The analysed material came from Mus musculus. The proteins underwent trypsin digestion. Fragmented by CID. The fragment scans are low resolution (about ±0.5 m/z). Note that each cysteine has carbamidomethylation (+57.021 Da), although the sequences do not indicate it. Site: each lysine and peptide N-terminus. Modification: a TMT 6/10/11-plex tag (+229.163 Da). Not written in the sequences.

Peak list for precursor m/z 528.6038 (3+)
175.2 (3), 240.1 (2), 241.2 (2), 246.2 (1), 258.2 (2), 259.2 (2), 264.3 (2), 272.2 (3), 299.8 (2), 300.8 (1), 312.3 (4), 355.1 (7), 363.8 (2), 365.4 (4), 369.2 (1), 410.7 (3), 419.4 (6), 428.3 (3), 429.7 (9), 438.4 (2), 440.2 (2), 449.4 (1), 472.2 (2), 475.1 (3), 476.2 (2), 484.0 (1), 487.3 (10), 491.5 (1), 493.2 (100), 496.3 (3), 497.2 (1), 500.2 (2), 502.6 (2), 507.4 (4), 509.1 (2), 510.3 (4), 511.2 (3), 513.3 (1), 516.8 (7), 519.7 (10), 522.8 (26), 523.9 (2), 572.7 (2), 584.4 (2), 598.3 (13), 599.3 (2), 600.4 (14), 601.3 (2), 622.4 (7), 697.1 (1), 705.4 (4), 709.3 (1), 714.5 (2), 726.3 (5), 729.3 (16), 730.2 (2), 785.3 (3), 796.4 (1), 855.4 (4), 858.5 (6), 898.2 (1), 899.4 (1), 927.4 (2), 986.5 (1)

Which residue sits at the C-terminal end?
Residue: arginine (R).

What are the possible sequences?
EQLEEQASQHR, 99%

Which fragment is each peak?
y1 175.2
y2 312.3
y7(2+) 428.3
b5(2+) 429.7
y3 440.2
b2 487.3
y4-NH3 510.3
precursor-H2O(3+) 522.8
y5 598.3
y5+i 599.3
b3 600.4
b3+i 601.3
b10(2+) 705.4
y6 726.3
b4 729.3
b4+i 730.2
y7 855.4
b5 858.5
b6 986.5

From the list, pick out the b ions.
b2, b3, b4, b5, b6 and b10.

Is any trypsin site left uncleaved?
It has none.

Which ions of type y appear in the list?
y1, y2, y3, y5, y6 and y7.

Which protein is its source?
CAP-Gly domain-containing linker protein 2 (Clip2, Q9Z0H8), residues 706 to 716 (other genes whose proteins hold it: 1).